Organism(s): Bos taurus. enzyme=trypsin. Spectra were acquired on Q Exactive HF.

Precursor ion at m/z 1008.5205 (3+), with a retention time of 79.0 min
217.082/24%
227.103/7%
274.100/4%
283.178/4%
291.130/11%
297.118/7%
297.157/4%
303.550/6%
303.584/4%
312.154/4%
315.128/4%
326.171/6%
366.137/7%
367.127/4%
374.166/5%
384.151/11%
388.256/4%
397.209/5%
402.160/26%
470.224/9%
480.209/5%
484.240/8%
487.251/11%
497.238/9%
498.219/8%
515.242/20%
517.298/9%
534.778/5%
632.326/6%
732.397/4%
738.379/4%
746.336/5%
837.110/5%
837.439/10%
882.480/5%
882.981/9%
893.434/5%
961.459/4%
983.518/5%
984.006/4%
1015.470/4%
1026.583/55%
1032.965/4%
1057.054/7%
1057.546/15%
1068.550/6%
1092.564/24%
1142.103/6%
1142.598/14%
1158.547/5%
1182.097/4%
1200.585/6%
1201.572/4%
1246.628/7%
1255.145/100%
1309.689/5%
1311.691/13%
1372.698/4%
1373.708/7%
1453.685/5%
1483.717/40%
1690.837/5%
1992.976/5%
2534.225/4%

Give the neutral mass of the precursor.
Computed: 3022.540 Da. Method: (m/z − 1.00728) × 3.

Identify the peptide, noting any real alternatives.
SEGQLPEVAFSDGQLRPADPALLDELQK 0.99

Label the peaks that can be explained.
* 388.256 = y_3+ +LQK
* 517.298 = y_4+ +E
* 632.326 = y_5+ +D
* 1026.583 = y_9+
* 1309.689 = y_12+ +PAD
* 882.480 = y_16++
* 983.518 = y_18++ +SD
* 1057.054 = y_19++ +F
* 1092.564 = y_20++ +A
* 1142.103 = y_21++ +V
* 1255.145 = y_23++ +PE
* 1311.691 = y_24++ +L
* 217.082 = b_2+ +SE
* 274.100 = b_3+ +G
* 402.160 = b_4+ +Q
* 515.242 = b_5+ +L
* 1246.628 = y_23-NH3++
* 384.151 = b_4-H2O+
* 497.238 = b_5-H2O+
* 498.219 = b_5-NH3+
* 893.434 = b_9-H2O+
* 374.166 = a_4+
* 487.251 = a_5+
* 227.103 = int. PE
* 297.118 = int. EGQ-H2O
* 315.128 = int. EGQ
* 326.171 = int. PEV
* 397.209 = int. PEVA
* 882.981 = y_16++ M+1
* 1057.546 = y_19++ M+1
* 1142.598 = y_21++ M+1

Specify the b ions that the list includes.
b2, b3, b4 and b5.

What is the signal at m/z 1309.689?
The signal at m/z 1309.689 corresponds to y_12+, namely the last 12 residues (PADPALLDELQK), charge 1+.

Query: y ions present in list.
y3, y4, y5, y9, y12, y16, y18, y19, y20, y21, y23 and y24.